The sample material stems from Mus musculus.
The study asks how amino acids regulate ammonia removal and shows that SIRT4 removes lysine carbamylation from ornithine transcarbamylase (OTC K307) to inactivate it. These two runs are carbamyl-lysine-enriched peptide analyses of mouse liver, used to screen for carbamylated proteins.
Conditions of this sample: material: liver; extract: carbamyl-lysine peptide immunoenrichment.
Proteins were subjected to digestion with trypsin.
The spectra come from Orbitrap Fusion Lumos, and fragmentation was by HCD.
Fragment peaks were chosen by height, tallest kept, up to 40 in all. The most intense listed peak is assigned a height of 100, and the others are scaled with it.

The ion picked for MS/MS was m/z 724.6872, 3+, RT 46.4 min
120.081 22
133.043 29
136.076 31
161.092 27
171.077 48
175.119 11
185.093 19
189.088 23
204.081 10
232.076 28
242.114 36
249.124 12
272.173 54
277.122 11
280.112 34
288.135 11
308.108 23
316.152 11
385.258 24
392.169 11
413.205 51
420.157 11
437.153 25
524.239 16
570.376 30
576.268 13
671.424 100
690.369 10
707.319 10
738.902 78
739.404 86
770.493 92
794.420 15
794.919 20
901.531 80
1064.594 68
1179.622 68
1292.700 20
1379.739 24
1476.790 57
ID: TSAC(cam)FEPSLDYMVTK(cam)IPR (0.90)
Chemical formula: C95H150N24O30S2 | Calculated monoisotopic mass: 2171.0391 Da | Matched intensity: 95% | Backbone bonds with an ion: 14 of 17 | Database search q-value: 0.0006 | From protein: Carbamoyl-phosphate synthase [ammonia], mitochondrial (Cps1, Q8C196) | Location: 758-775 | Precursor neutral mass: 2171.040 Da | Order not fixed by the main ion series: T1-S2, A3-C4, F5-E6
Assigned peaks: 120.08 -> F immonium; 133.04 -> C(cam) immonium; 136.08 -> Y immonium; 161.09 -> a2; 171.08 -> b2-H2O; 175.12 -> y1; 185.09 -> internal PS; 189.09 -> b2; 204.08 -> internal AC(cam)-CO; 232.08 -> internal AC(cam); 242.11 -> b3-H2O; 272.17 -> y2; 280.11 -> internal C(cam)F-CO; 308.11 -> internal C(cam)F; 316.15 -> internal SLD; 385.26 -> y3; 413.21 -> internal PSLD; 420.16 -> b4; 437.15 -> internal C(cam)FE; 570.38 -> y4; 576.27 -> internal PSLDY; 671.42 -> y5; 690.37 -> y11^2+; 738.90 -> y12^2+; 739.40 -> y12^2+ M+1; 770.49 -> y6; 794.42 -> y13-H2O^2+; 794.92 -> y13-NH3^2+; 901.53 -> y7; 1064.59 -> y8; 1179.62 -> y9; 1292.70 -> y10; 1379.74 -> y11; 1476.79 -> y12